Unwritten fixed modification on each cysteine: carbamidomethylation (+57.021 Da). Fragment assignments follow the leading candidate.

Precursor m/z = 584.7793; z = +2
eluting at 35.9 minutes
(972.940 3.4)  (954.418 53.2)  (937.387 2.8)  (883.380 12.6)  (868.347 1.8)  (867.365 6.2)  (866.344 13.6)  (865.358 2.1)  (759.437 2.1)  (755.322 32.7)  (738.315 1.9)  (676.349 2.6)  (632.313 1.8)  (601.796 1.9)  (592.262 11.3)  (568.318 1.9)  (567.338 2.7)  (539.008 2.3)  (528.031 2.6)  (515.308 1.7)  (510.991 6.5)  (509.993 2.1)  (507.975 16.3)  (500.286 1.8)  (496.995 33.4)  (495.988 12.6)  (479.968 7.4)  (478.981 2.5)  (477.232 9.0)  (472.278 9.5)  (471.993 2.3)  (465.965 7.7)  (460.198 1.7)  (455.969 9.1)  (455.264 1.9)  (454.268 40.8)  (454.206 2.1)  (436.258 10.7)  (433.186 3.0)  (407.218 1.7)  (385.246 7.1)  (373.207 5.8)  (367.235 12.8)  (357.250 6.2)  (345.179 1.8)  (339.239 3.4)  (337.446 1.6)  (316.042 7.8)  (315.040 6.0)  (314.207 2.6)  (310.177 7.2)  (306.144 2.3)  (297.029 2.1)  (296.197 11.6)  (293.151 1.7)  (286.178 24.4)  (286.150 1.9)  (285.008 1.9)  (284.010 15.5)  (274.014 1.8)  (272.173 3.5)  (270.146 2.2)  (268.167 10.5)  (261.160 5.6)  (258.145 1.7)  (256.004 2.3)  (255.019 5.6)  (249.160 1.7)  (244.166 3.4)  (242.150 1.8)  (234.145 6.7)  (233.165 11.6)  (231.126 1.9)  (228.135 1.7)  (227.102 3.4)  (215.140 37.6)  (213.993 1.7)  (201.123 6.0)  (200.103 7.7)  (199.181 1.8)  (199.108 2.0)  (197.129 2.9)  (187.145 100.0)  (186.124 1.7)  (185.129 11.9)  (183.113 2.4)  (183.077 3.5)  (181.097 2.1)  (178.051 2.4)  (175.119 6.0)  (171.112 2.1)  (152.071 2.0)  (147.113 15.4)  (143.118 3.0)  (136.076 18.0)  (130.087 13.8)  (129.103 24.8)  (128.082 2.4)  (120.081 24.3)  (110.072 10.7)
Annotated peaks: 147.113 [y(1)] | 234.145 [y(2)] | 477.232 [y(4)] | 592.262 [y(5)] | 755.322 [y(6)] | 883.380 [y(7)] | 954.418 [y(8)] | 215.140 [b(2)] | 286.178 [b(3)] | 129.103 [y(1)-H2O] | 130.087 [y(1)-NH3] | 345.179 [y(3)-H2O] | 433.186 [y(7)-H2O(2+)] | 937.387 [y(8)-NH3] | 197.129 [b(2)-H2O] | 268.167 [b(3)-H2O] | 187.145 [a(2)] | 185.129 [internal LA] | 200.103 [internal AQ] | 136.076 [Imm-Y]
Shortlist:
#1 TLAQYDNESK - 99%
Precursor mass error: +2.8 ppm; Explained intensity: 48%; Bonds covered: 7 of 9; Protein match: Cytoplasmic tyrosine-protein kinase BMX (BMX, P51813); Measured neutral mass: 1167.544 Da; Residues the ladder does not order: T1-L2, N7-E8

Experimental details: Biological source: Homo sapiens. The peptide ions were fragmented by HCD.